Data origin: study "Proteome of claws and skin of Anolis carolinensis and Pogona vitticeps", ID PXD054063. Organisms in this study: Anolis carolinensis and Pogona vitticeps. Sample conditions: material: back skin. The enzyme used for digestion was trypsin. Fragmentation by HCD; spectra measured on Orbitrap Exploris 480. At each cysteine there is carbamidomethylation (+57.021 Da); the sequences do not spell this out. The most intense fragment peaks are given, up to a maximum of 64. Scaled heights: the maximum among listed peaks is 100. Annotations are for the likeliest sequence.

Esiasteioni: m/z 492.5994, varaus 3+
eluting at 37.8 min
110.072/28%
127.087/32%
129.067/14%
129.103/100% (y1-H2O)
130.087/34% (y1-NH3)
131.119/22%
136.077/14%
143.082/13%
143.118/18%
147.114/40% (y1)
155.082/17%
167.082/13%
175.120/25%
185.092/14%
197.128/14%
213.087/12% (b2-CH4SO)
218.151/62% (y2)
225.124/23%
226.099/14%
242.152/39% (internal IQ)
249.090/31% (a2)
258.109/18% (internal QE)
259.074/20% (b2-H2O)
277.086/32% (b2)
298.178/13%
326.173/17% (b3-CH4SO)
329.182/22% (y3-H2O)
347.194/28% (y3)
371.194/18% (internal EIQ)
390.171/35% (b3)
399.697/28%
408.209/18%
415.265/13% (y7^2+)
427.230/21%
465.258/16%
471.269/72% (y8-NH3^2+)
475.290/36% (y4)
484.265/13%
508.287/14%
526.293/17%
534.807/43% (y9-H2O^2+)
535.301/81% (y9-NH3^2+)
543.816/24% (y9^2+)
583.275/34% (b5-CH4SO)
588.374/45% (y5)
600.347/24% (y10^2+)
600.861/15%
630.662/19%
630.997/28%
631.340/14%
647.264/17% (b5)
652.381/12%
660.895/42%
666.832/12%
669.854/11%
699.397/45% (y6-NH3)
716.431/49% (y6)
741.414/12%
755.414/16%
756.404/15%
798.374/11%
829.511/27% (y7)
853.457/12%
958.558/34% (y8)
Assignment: M[+15.9949]EIQEIQLKEAK 50%; alternatively M[+15.9949]ELQEIQLKEAK 50%
Precursor neutral mass: 1474.776 Da